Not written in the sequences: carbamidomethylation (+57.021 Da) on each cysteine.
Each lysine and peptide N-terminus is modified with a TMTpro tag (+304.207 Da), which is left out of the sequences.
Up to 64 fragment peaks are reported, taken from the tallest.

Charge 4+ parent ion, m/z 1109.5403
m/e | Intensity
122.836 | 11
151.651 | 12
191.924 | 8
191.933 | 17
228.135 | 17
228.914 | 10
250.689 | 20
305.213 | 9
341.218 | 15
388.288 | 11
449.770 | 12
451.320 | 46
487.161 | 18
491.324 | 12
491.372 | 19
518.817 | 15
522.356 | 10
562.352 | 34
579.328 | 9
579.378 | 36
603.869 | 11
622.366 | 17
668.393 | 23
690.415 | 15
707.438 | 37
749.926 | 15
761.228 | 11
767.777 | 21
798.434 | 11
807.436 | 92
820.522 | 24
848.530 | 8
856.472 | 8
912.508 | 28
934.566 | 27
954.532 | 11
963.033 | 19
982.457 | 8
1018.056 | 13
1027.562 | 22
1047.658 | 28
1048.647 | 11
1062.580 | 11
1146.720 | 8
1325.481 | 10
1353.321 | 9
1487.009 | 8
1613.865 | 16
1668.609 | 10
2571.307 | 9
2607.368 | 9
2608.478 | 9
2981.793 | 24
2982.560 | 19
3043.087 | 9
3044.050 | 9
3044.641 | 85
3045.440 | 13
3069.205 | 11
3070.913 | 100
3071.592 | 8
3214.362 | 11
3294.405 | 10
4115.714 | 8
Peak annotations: 228.135 int(LN), 305.213 tag ion, 341.218 int(LNL), 451.320 y1, 518.817 b4++, 562.352 y2-NH3, 579.378 y2, 603.869 b6++, 668.393 b7++, 690.415 y3-NH3, 707.438 y3, 749.926 b8++, 798.434 b9-H2O++, 807.436 b9++, 820.522 y4, 912.508 b11++, 934.566 y5, 963.033 b12++, 1018.056 b13-H2O++, 1047.658 y6, 1062.580 b14++, 1146.720 y7, 1613.865 b9
Putative peptide: KSPDLGEYDPLTQADS[+79.9663]DES[+79.9663]EDDLVLNLQQK (high)
Modifications: phosphorylation on S16 and phosphorylation on S19
Elemental formula: C166[13C]21H301N39[15N]6O73P2
Theoretical neutral mass: 4434.1226 Da
Precursor mass error: +2.1 ppm
Matched intensity: 45%
Bonds covered: 15 of 29
Protein: Protein FAM234B (Fam234b, Q8BYI8)
Order not fixed by the main ion series: K1-D4, L5-G6, P10-L11, Q13-A14, D15-L23

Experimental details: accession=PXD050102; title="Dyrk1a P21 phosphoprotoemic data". The sample originates from Mus musculus. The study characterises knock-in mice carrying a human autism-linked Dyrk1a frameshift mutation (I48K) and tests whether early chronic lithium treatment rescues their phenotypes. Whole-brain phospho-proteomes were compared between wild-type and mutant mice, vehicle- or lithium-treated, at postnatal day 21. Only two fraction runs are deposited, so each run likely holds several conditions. Recorded for this sample: material: whole brain; time: postnatal day 21; extract: phosphopeptide immunoaffinity enrichment. Proteins were cut into peptides with trypsin. Run on Orbitrap Fusion, fragmented with HCD.